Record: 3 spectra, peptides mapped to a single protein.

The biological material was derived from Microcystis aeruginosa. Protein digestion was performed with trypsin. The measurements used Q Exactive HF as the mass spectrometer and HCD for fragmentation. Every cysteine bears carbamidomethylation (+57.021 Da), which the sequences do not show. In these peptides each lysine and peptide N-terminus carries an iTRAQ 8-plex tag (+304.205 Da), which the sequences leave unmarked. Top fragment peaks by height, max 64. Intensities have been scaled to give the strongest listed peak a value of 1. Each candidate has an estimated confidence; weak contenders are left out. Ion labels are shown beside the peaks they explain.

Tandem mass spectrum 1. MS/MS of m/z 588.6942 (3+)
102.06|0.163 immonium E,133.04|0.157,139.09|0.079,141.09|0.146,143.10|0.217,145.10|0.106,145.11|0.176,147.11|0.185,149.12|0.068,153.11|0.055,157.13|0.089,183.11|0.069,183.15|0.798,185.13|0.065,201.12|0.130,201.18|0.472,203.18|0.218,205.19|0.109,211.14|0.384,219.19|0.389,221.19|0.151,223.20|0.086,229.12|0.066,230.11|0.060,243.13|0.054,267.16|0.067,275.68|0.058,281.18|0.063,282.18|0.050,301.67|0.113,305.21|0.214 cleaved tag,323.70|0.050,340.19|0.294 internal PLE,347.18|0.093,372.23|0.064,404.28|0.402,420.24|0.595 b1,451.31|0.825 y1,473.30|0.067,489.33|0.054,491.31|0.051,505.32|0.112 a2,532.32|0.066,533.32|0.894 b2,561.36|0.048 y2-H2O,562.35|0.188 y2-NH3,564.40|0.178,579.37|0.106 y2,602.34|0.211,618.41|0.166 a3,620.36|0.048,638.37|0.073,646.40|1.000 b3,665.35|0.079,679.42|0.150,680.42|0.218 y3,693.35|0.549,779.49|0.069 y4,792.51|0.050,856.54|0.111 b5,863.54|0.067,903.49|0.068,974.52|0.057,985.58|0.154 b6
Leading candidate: DLLPLEVTQK
Chance of being right: 0.99

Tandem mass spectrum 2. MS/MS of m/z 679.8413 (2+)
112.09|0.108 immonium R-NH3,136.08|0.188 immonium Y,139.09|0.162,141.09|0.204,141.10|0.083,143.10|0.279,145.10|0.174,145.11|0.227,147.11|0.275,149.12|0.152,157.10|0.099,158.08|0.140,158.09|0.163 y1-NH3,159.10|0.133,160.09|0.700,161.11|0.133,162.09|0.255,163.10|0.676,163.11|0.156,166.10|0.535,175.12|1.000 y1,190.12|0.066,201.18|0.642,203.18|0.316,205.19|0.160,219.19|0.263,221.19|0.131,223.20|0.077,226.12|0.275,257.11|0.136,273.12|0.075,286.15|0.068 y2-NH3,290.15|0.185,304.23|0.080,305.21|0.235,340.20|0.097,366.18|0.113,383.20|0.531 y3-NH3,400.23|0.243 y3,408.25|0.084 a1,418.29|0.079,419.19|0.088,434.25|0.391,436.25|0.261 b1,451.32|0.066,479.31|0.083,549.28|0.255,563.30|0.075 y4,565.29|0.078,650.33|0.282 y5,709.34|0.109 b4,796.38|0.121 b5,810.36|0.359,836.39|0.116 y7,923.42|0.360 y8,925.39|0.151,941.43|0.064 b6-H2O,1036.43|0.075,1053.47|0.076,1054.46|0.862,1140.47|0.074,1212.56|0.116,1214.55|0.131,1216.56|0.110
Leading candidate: MSGESYPQR
Chance of being right: 0.90

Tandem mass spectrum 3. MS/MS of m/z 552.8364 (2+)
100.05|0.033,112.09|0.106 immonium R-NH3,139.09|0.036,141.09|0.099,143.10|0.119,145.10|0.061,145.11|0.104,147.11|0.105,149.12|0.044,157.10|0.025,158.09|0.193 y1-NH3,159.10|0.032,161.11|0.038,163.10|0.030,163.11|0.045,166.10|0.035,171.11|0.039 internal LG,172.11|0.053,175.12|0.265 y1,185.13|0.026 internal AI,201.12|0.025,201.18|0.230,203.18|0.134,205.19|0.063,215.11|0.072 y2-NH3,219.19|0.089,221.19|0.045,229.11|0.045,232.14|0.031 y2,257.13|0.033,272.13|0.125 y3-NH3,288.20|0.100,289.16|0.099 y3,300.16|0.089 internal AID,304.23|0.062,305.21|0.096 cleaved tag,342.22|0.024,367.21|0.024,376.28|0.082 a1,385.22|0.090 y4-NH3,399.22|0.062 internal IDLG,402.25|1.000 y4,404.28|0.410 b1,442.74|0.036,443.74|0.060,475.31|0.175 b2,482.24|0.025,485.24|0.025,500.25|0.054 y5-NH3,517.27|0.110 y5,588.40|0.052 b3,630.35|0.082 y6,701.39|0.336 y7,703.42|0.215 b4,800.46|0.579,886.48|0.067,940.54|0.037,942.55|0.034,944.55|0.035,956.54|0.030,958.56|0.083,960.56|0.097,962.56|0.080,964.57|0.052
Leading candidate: VAIDLGGR
Chance of being right: 0.99

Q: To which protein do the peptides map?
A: ATP phosphoribosyltransferase regulatory subunit (hisZ, B0JS32).

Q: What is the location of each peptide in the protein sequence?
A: DLLPLEVTQK (11-20), MSGESYPQR (90-98), VAIDLGGR (367-374).

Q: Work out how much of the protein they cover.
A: 7% coverage, from 27 of 405 residues.